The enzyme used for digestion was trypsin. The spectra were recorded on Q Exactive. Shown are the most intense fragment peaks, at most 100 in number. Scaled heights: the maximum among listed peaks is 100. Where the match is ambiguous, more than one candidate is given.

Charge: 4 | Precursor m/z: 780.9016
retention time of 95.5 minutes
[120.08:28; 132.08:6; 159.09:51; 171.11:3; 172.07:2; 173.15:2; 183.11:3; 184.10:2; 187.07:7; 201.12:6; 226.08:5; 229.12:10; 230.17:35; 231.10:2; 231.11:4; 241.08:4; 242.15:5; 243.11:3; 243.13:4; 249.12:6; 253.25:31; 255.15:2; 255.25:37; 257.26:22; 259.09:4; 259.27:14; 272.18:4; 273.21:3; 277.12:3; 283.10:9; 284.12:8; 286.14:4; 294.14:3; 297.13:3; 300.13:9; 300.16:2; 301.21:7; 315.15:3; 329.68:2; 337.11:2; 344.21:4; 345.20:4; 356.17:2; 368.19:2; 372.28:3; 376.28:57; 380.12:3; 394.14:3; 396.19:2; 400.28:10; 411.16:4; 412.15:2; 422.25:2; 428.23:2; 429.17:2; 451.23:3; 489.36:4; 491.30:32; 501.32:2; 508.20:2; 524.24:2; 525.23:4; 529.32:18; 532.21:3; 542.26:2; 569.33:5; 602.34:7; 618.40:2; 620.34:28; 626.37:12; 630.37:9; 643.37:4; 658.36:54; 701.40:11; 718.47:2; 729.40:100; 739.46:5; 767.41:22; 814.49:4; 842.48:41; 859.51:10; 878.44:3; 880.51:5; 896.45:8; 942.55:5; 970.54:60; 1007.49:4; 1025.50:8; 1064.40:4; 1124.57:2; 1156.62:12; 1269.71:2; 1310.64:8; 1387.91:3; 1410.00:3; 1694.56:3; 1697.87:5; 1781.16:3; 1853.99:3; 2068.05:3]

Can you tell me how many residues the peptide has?
The peptide has 23 residues.

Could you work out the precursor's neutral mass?
Neutral mass = 4 × (m/z − 1.00728) = 3119.577 Da.

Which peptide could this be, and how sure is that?
[TMT6plex]-AVEEAIQWLEGNQLGEVEEFEDK[TMT6plex]
Match confidence: near certain

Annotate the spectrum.
376.28 -> y1; 491.30 -> y2; 620.34 -> y3; 767.41 -> y4; 896.45 -> y5; 1025.50 -> y6; 1124.57 -> y7; 1310.64 -> y9; 301.21 -> b1; 400.28 -> b2; 529.32 -> b3; 658.36 -> b4; 729.40 -> b5; 842.48 -> b6; 970.54 -> b7; 1156.62 -> b8; 1269.71 -> b9; 1697.87 -> b13; 602.34 -> y3-18; 878.44 -> y5-18; 1007.49 -> y6-18; 273.21 -> a1; 372.28 -> a2; 501.32 -> a3; 630.37 -> a4; 701.40 -> a5; 814.49 -> a6; 942.55 -> a7; 171.11 -> int. LG; 172.07 -> int. GN; 187.07 -> int. EG; 201.12 -> int. VE-28; 229.12 -> int. VE; 231.10 -> int. EE-28; 241.08 -> int. EE-18; 242.15 -> int. IQ; 243.11 -> int. NQ; 243.13 -> int. LE; 249.12 -> int. EF-28; 259.09 -> int. EE; 277.12 -> int. EF; 286.14 -> int. GEV; 300.13 -> int. GNQ; 300.16 -> int. LEG; 315.15 -> int. QW; 428.23 -> int. IQW; 429.17 -> int. EGNQ; 120.08 -> F immonium; 159.09 -> W immonium; 230.17 -> tag ion

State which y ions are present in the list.
y1, y2, y3, y4, y5, y6, y7 and y9.

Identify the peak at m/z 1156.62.
For m/z 1156.62, the assignment is b8: the first 8 residues (AVEEAIQW), charge 1+.

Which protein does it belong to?
Heat shock protein hsp70 (hsp70, Q40980, Pisum sativum), residues 578 to 600.